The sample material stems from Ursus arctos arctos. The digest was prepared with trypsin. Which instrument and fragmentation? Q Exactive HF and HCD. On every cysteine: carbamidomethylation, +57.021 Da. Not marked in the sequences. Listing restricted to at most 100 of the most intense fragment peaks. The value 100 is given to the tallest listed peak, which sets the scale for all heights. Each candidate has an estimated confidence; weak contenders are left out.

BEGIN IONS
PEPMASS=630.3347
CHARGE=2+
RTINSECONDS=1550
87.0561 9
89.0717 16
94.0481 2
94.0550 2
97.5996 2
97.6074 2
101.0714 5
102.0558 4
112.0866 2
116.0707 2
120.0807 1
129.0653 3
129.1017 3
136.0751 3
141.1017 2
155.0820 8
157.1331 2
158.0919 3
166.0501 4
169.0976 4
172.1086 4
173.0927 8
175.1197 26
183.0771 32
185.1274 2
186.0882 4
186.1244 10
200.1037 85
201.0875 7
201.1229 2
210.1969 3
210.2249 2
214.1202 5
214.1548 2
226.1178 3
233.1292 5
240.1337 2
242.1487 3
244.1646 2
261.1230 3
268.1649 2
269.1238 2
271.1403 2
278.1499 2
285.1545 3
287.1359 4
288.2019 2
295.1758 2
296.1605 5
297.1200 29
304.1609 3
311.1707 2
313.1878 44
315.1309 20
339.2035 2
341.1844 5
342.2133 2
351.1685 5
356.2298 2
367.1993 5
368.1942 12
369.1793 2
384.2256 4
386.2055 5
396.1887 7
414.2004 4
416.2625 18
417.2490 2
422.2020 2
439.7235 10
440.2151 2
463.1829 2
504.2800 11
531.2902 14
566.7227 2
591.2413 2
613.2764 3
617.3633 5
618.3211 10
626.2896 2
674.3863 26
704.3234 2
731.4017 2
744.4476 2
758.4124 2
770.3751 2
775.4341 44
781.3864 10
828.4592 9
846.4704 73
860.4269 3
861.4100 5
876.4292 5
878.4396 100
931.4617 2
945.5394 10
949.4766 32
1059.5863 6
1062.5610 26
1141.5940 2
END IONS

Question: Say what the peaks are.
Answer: 87.06 -> imm N, 102.06 -> a1, 112.09 -> imm R-NH3, 158.09 -> y1-NH3, 173.09 -> a2, 175.12 -> y1, 183.08 -> b2-H2O, 201.09 -> b2, 285.15 -> int ANV, 287.14 -> a3, 297.12 -> b3-H2O, 304.16 -> y2, 315.13 -> b3, 386.21 -> a4, 396.19 -> b4-H2O, 414.20 -> b4, 417.25 -> y3, 504.28 -> y4, 617.36 -> y5, 674.39 -> y6, 758.41 -> y7-NH3, 775.43 -> y7, 828.46 -> y8-H2O, 846.47 -> y8, 945.54 -> y9, 1059.59 -> y10

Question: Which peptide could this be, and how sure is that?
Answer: {"EANVATGISIER": "99%"}
Probable second peptide in the scan: AQLAPYSDQLR (2+), giving 200.10 -> b2, 288.20 -> y2, 313.19 -> b3, 384.23 -> b4, 416.26 -> y3, 531.29 -> y4, 618.32 -> y5, 781.39 -> y6, 878.44 -> y7, 949.48 -> y8, 1062.56 -> y9